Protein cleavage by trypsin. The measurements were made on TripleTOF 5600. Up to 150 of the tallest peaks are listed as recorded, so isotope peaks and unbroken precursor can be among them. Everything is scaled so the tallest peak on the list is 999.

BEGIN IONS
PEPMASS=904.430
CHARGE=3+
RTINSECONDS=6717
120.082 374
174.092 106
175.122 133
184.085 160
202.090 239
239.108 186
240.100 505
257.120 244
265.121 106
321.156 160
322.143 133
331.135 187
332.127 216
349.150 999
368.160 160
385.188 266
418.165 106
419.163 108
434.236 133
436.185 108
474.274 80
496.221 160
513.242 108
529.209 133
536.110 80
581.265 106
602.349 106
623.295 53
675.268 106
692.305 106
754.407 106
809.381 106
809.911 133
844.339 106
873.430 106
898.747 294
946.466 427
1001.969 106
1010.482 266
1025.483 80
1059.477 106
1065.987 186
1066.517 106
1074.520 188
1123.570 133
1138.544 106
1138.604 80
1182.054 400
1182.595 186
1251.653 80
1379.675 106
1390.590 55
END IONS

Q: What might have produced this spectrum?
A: NSFSQQQQQQQQQQQHQQWLR
Probability: 0.99

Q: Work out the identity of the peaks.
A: 120.082 Imm-F | 175.122 y1 | 321.156 a3 | 331.135 b3-H2O | 332.127 b3-NH3 | 349.150 b3 | 418.165 b4-H2O | 419.163 b4-NH3 | 434.236 y6(2+) | 436.185 b4 | 474.274 y3 | 513.242 int(QQQQ) | 602.349 y4 | 675.268 b6-NH3 | 692.305 b6 | 809.911 y12-NH3(2+) | 898.747 prec-NH3(3+) | 946.466 y14(2+) | 1001.969 y15-NH3(2+) | 1010.482 y15(2+) | 1074.520 y16(2+) | 1123.570 y8 | 1138.544 y17(2+) | 1182.054 y18(2+) | 1251.653 y9 | 1379.675 y10